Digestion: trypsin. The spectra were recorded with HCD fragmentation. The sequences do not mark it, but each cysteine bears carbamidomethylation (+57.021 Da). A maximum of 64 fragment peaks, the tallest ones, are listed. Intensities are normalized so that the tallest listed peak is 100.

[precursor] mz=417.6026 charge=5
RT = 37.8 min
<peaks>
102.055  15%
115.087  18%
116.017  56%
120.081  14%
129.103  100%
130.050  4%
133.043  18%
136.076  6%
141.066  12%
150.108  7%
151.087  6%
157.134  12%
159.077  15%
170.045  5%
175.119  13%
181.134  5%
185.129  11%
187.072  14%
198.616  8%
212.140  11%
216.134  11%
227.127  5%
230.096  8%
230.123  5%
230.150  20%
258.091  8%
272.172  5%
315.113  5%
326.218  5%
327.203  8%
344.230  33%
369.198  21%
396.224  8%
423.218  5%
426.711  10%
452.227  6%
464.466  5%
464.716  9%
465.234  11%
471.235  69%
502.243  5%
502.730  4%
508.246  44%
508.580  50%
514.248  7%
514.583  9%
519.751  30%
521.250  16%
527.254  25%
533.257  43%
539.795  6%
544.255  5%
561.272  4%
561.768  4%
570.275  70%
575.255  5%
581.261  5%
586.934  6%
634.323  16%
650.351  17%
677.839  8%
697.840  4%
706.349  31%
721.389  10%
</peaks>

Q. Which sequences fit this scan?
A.
#1 KTPCGEGSKTWDRFQMR | 99%

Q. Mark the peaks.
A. 102.055 is imm(E); 120.081 is imm(F); 133.043 is imm(C(cam)); 175.119 is y1; 212.140 is b2-H2O; 230.150 is b2; 315.113 is PCG internal; 327.203 is b3; 369.198 is y5++; 423.218 is y9+++; 426.711 is y6++; 452.227 is y10+++; 464.716 is b9-NH3++; 471.235 is y11+++; 514.248 is y12+++; 514.583 is y12+++ 13C; 519.751 is y7++; 533.257 is y13+++; 544.255 is b5; 561.272 is y8-H2O++; 570.275 is y8++; 634.323 is y9++; 677.839 is y10++; 697.840 is y11-NH3++; 706.349 is y11++

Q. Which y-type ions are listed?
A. y1, y5, y6, y7, y8, y9, y10, y11, y12 and y13.

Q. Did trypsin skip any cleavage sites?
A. 3 left uncut: after K1, K9 and R13.

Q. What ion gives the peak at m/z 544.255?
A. The annotation at m/z 544.255 is b5, which stands for the first 5 residues (KTPCG), charge 1+.

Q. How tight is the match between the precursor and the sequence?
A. Theory gives m/z 417.6018; the error is then +1.8 ppm.